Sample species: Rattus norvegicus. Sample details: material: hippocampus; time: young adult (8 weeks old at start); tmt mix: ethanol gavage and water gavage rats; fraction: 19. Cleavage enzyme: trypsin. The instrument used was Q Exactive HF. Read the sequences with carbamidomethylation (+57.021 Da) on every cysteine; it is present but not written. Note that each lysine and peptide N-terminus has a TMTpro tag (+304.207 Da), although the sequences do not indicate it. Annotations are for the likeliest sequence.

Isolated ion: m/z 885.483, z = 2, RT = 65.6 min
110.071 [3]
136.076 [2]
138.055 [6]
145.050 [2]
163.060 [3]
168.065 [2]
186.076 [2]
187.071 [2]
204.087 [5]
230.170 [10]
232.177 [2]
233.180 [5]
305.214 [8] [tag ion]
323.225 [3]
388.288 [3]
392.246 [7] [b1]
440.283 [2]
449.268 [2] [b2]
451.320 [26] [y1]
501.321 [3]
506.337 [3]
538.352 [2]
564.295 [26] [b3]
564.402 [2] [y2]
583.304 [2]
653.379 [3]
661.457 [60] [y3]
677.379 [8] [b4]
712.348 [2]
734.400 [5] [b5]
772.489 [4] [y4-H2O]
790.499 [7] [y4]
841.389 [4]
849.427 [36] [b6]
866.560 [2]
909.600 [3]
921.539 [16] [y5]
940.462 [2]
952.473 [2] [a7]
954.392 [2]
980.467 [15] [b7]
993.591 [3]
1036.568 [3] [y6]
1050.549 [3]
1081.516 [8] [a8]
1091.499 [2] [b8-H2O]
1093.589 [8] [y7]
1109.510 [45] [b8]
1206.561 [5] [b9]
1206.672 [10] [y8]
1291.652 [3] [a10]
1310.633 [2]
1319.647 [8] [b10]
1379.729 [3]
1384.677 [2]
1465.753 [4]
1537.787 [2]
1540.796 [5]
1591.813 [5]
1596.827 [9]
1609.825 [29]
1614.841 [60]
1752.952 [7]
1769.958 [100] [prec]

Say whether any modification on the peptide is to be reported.
None.

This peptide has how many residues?
The peptide is 11 residues long.

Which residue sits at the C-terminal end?
K (lysine).

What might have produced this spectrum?
SGDLGDMEPLK
Estimated confidence: confident, 99%

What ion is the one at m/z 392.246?
m/z 392.246, ion b1, the first residue (S), charge 1+.